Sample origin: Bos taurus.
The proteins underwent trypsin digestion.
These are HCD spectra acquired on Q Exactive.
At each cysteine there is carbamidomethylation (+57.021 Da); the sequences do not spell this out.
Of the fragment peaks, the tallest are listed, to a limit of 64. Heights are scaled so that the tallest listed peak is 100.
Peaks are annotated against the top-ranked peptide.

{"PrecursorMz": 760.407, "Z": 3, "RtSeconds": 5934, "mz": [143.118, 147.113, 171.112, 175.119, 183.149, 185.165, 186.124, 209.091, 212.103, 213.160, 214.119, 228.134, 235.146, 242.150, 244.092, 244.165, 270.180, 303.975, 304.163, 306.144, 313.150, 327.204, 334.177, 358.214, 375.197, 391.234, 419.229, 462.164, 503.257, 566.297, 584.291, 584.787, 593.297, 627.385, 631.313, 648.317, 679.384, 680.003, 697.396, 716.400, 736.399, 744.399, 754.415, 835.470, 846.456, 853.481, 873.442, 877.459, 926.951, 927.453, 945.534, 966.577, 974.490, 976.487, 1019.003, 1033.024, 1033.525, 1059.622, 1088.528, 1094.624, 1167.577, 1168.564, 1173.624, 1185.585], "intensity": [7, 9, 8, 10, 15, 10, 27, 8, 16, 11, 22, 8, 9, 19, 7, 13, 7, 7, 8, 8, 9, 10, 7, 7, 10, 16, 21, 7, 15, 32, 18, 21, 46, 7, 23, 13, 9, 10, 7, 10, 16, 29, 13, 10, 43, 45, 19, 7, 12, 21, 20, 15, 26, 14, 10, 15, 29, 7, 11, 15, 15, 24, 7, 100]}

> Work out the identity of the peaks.
175.119 -> y1 +R | 304.163 -> y2 +E | 375.197 -> y3 +A | 503.257 -> y4 +Q | 631.313 -> y5 +Q | 744.399 -> y6 +L | 873.442 -> y7 +E | 974.490 -> y8 +T | 1088.528 -> y9 +N | 1185.585 -> y10 +P | 593.297 -> y10 2+ | 697.396 -> b6 | 754.415 -> b7 +G | 853.481 -> b8 +V | 1094.624 -> b10 +LQ | 1167.577 -> y10-H2O | 1168.564 -> y10-NH3 | 584.291 -> y10-H2O 2+ | 584.787 -> y10-NH3 2+ | 648.317 -> y11-H2O 2+ | 209.091 -> b2-H2O | 306.144 -> b3-H2O | 419.229 -> b4-H2O | 566.297 -> b5-H2O | 679.384 -> b6-H2O | 736.399 -> b7-H2O | 835.470 -> b8-H2O | 143.118 -> int LG-CO | 171.112 -> int LG | 185.165 -> int VL-CO | 212.103 -> int PN | 213.160 -> int VL | 242.150 -> int LQ | 270.180 -> int LGV | 313.150 -> int PNT | 358.214 -> int PLF | 627.385 -> int PLFLGV

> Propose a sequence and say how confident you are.
EPPLFLGVLQPNTELQQAER (confidence 0.99)